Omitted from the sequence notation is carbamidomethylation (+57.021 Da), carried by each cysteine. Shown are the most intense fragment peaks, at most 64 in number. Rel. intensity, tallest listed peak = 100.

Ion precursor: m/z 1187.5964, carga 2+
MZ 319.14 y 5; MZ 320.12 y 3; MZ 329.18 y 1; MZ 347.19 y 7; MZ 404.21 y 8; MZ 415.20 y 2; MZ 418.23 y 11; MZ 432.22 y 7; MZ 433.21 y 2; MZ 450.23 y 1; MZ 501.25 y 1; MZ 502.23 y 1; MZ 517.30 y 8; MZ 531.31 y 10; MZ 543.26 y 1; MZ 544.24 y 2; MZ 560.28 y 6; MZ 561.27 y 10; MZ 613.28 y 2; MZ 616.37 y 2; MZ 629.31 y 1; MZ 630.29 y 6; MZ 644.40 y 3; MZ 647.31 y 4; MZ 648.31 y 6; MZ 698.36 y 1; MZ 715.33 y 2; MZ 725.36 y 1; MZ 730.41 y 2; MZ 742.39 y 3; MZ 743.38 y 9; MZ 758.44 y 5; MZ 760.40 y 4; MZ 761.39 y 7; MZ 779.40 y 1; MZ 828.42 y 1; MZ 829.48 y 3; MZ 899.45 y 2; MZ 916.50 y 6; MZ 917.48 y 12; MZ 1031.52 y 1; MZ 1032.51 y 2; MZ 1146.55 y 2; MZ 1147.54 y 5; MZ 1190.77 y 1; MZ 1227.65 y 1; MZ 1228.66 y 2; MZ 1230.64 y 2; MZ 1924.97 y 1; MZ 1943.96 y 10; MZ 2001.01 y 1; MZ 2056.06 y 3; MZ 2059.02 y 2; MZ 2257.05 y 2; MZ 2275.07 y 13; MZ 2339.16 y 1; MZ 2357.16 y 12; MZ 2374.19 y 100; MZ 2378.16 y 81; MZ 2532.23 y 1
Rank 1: NGFIQSLK[Formyl]DDPSQSANLLAEAK - 90%
Molecular formula: C102H164N28O37
Theoretical neutral mass: 2373.1812 Da
Precursor mass error: -1.3 ppm
Backbone bonds with an ion: 13 of 21
Protein match: Immunoglobulin G-binding protein A (spa, P38507)
Residues whose order the peaks leave open: N1-F3, K8-D9, P11-S14, E20-K22
Fragment assignments: b3 = 319.14 | y3-H2O = 329.18 | y3 = 347.19 | b4-NH3 = 415.20 | y4 = 418.23 | b4 = 432.22 | y5 = 531.31 | b5-NH3 = 543.26 | b5 = 560.28 | b6-H2O = 629.31 | b6-NH3 = 630.29 | y6 = 644.40 | b6 = 647.31 | b7-H2O = 742.39 | b7-NH3 = 743.38 | y7 = 758.44 | b7 = 760.40 | y8 = 829.48 | b8-NH3 = 899.45 | b9 = 1031.52 | b10 = 1146.55 | y12 = 1228.66 | y18-H2O = 1924.97 | y19 = 2056.06 | precursor = 2374.19

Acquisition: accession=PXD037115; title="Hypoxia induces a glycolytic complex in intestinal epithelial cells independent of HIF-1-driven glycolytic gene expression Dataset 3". The sample originates from Homo sapiens. Recorded for this sample: strain: Caco-2; material: cells. Cleavage enzyme: trypsin. The experiment used Q Exactive as its mass spectrometer. Where isotope peaks gave a fragment's charge, it was converted to its singly charged m/z.